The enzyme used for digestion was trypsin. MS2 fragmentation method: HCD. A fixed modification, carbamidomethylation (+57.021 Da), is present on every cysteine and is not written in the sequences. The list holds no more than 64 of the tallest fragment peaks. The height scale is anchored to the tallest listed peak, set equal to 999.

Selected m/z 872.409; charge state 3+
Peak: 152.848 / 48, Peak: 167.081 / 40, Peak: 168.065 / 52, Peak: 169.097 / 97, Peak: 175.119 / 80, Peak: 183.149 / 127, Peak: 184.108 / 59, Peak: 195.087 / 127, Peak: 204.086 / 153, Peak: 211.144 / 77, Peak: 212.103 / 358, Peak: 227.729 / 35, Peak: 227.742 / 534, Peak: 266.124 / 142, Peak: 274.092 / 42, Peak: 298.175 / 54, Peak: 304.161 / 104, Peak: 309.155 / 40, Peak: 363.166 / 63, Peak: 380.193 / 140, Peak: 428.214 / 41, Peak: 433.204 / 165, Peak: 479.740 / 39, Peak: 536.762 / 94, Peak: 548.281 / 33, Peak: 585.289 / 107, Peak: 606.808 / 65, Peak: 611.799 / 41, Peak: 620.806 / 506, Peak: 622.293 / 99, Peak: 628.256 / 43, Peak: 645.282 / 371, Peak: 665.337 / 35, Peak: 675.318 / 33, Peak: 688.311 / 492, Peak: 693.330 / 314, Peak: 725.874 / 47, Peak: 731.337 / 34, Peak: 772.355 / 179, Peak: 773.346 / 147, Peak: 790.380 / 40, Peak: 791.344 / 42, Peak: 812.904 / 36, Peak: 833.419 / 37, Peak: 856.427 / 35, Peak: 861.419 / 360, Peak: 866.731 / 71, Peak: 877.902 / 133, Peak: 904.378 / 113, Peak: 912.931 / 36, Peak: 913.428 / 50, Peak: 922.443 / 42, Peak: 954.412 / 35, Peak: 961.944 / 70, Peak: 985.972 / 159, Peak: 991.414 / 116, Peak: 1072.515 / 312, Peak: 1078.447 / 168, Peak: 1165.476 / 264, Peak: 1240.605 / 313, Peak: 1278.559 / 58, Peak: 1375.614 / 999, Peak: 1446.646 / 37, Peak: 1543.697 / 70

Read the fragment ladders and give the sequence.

The neutral mass is 2614.205 Da for the 3+ precursor at m/z 872.409.

y ladder from the C-terminus, baseline water + proton = 19.018:
y1 175.119: +156.101 = R
y2 304.161: +129.042 = E
y3 433.204: +129.043 = E
y5 645.282: +212.078 = possibly D + P (order not shown)
y6 773.346: +128.064 = Q
y7 904.378: +131.032 = M
y8 991.414: +87.036 = S
y9 1078.447: +87.033 = S
y10 1165.476: +87.029 = S
y11 1278.559: +113.083 = L/I
y12 1375.614: +97.055 = P
y13 1446.646: +71.032 = A
y14 1543.697: +97.051 = P
Going from the last y ion to the whole peptide (MH+): 1071.52 = a gap (residues unknown)

b series, read from the N-terminus, beginning at a proton (1.007):
b2 195.087: +194.080 = possibly G + H (order not shown)
b3 266.124: +71.037 = A
b? 622.293: +356.169 = a gap (residues unknown)
b? 693.330: +71.037 = A
b? 790.380: +97.050 = P
b? 861.419: +71.039 = A
b? 1072.515: +211.096 = possibly N + P (order not shown)
b? 1240.605: +168.090 = possibly A + P (order not shown)

Together the steps give [194.080 Da]A[356.169 Da]APA[211.096 Da]PAPLSSSMQ[212.078 Da]EER, with each open stretch written as its mass. Mass does not tell L from I, so L stands for either.

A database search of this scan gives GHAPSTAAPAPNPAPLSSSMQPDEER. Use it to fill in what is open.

194.080: GH, 194.080 by calculation
356.169: PSTA, 356.170 by calculation
211.096: PN, 211.096 by calculation
212.078: PD, 212.080 by calculation
Whole peptide: calculated 2614.208 Da, measured 2614.205.

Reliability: confident, 99%
Identified fragments:
| m/z | ion |
|---|---|
| 169.097 | int AP |
| 175.119 | y1 |
| 183.149 | int PL-CO |
| 184.108 | int PN-CO |
| 195.087 | b2 |
| 211.144 | int PL |
| 212.103 | int PN |
| 266.124 | b3 |
| 298.175 | int PLS |
| 304.161 | y2 |
| 309.155 | int PNP |
| 380.193 | int PAPN |
| 428.214 | int PSTAA |
| 433.204 | y3 |
| 479.740 | b11++ |
| 536.762 | b12++ |
| 548.281 | int PAPNPA |
| 585.289 | b13++ |
| 611.799 | b14-H2O++ |
| 620.806 | b14++ |
| 622.293 | b7 |
| 628.256 | y5-NH3 |
| 645.282 | y5 |
| 665.337 | a8 |
| 675.318 | b8-H2O |
| 688.311 | y12++ |
| 693.330 | b8 |
| 725.874 | b16++ |
| 772.355 | y14++ |
| 773.346 | y6 |
| 790.380 | b9 |
| 812.904 | b18++ |
| 856.427 | b19++ |
| 861.419 | b10 |
| 866.731 | precursor-NH3+++ |
| 877.902 | y16++ |
| 904.378 | y7 |
| 912.931 | b20-H2O++ |
| 913.428 | y17++ |
| 961.944 | y18++ |
| 985.972 | b21++ |
| 991.414 | y8 |
| 1072.515 | b12 |
| 1078.447 | y9 |
| 1165.476 | y10 |
| 1240.605 | b14 |
| 1278.559 | y11 |
| 1375.614 | y12 |
| 1446.646 | y13 |
| 1543.697 | y14 |